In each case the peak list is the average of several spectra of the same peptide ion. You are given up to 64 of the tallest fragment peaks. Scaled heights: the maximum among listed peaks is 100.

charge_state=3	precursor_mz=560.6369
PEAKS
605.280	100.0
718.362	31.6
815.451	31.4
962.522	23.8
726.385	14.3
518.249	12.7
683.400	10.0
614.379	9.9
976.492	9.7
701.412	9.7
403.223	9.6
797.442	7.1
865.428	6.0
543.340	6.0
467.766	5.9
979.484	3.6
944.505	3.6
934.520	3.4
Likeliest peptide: KLTSLASNFISDLDR (high)
PTMs: none
Formula: C73H122N20O25
Intensity explained: 89%
Order not shown by the fragments: K1-L5, L13-R15
Peak annotations:
- 403.223: y3
- 518.249: y4
- 543.340: b5
- 605.280: y5
- 614.379: b6
- 683.400: b7-H2O
- 701.412: b7
- 718.362: y6
- 797.442: b8-H2O
- 815.451: b8
- 865.428: y7
- 934.520: a9
- 944.505: b9-H2O
- 962.522: b9

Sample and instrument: Organism(s): Zea mays. The data were collected using CID fragmentation.